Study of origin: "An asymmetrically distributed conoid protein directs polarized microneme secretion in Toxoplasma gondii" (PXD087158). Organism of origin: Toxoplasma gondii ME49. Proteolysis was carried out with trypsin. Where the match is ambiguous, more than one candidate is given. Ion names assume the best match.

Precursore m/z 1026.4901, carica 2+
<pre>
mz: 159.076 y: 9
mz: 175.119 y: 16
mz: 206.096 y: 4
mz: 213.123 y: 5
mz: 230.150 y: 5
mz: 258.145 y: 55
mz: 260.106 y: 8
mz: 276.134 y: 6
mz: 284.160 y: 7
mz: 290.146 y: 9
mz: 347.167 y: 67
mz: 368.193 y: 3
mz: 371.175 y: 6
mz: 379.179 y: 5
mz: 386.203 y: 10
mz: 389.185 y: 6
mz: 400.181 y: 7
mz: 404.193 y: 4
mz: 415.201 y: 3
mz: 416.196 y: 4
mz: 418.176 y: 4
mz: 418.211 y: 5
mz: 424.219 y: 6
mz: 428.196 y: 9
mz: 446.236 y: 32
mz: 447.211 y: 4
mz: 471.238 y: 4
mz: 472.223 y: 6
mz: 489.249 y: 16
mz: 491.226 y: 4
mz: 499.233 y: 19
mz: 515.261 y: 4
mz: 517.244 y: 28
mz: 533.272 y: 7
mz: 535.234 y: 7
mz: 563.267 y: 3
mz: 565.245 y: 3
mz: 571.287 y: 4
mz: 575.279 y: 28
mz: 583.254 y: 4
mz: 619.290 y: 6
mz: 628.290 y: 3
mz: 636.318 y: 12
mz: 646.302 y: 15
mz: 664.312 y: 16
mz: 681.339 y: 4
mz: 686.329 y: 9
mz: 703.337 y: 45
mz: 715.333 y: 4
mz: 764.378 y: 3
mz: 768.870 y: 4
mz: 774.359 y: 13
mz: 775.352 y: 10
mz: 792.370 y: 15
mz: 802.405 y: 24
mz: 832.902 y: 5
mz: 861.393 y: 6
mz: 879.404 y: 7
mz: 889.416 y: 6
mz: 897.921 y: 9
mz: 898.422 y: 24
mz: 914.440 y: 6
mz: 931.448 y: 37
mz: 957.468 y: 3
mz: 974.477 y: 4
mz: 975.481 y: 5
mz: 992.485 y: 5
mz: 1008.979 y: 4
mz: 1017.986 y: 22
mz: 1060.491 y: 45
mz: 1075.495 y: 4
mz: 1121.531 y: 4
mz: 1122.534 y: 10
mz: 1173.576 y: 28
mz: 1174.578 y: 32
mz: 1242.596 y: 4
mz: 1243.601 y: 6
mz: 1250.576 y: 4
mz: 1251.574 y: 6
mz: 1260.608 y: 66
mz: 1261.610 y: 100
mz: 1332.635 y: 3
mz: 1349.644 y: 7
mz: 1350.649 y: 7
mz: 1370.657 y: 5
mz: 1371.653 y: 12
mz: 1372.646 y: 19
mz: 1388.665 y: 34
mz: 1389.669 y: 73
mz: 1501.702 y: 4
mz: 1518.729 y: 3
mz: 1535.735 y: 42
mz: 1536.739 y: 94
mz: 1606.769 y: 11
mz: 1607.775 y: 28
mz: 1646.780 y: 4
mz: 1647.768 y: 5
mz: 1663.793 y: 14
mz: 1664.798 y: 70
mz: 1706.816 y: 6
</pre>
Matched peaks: y1 +R (175.119), y2 +D (290.146), y3 +G (347.167), y4 +V (446.236), y5 +E (575.279), y6 +Q (703.337), y7 +V (802.405), y8 +E (931.448), y9 +E (1060.491), y10 +L (1173.576), y11 +S (1260.608), y12 +Q (1388.665), y13 +F (1535.735), y15 +GA (1663.793), y16++ +M (897.921), b2 +TG (159.076), b3 +V (258.145), b4 +M (389.185), b6 +GA (517.244), b7 +F (664.312), b8 +Q (792.370), b9 +S (879.404), b10 +L (992.485), b11 +E (1121.531), b12 +E (1250.576), b13 +V (1349.644), y11-H2O (1242.596), y12-H2O (1370.657), y12-NH3++ (686.329), y15-NH3 (1646.780), b4-H2O (371.175), b5-H2O (428.196), b6-H2O (499.233), b7-H2O (646.302), b8-H2O (774.359), b8-NH3 (775.352), b9-H2O (861.393), b10-H2O (974.477), a3 (230.150), a6 (489.249), a7 (636.318), a8 (764.378), int MGA (260.106), int FQ (276.134), int GAFQ (404.193), y10 isotope (1174.578), b12 isotope (1251.574), y11 isotope (1261.610), b13 isotope (1350.649)
Proposed sequence: TGVMGAFQSLEEVQEVGDR
P(correct): 99%
Mods: none
Bond coverage: 16 of 18
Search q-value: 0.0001
Protein match: Acetyl-CoA carboxylase ACC1 (ACC1, S8FE00)
Position in protein: 1365-1383
Precursor neutral mass: 2050.966 Da
Order not shown by the fragments: T1-G2, G5-A6